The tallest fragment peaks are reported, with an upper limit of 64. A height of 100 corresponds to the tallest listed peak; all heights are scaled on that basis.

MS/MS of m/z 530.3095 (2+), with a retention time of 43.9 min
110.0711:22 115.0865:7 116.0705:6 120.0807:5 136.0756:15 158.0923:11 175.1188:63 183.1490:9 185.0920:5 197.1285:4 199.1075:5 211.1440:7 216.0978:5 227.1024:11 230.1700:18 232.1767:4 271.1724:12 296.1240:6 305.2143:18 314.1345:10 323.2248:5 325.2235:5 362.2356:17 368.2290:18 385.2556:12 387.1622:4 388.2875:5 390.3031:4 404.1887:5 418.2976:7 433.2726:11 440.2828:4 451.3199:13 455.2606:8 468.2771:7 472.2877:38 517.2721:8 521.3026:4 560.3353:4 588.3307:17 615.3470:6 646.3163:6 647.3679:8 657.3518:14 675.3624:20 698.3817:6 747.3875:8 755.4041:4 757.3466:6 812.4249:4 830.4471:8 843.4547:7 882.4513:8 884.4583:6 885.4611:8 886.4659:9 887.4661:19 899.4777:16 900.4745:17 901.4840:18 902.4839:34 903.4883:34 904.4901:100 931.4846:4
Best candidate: [TMTpro]-GPESPLR (0.98)
Formula: C40[13C]7H79N11[15N]2O14; Monoisotopic mass: 1058.6045 Da; Precursor mass error: -0.0 ppm; Bonds covered: 4 of 6; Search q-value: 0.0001; Protein: Junction-mediating and -regulatory protein (Jmy, Q9QXM1); Residues: 127-133; Taxon: Mus musculus
Matched peaks: y1-NH3+ at 158.09, y1+ at 175.12, PES-H2O internal at 296.12, whole tag at 305.21, PES internal at 314.13, b1+ at 362.24, y3-NH3+ at 368.23, y3+ at 385.26, y4-NH3+ at 455.26, y4+ at 472.29, p-H2O++ at 521.30, a3+ at 560.34, b3+ at 588.33, a4+ at 647.37, b4-H2O+ at 657.35, b4+ at 675.36, y6+ at 698.38

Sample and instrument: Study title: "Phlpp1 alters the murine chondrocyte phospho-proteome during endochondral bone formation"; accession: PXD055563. In terms of species, the sample is from Mus musculus. The sample: material: chondrocytes; extract: total protein (unenriched); fraction: 08. The sample was digested using trypsin. Note that the instrument was Orbitrap Fusion Lumos.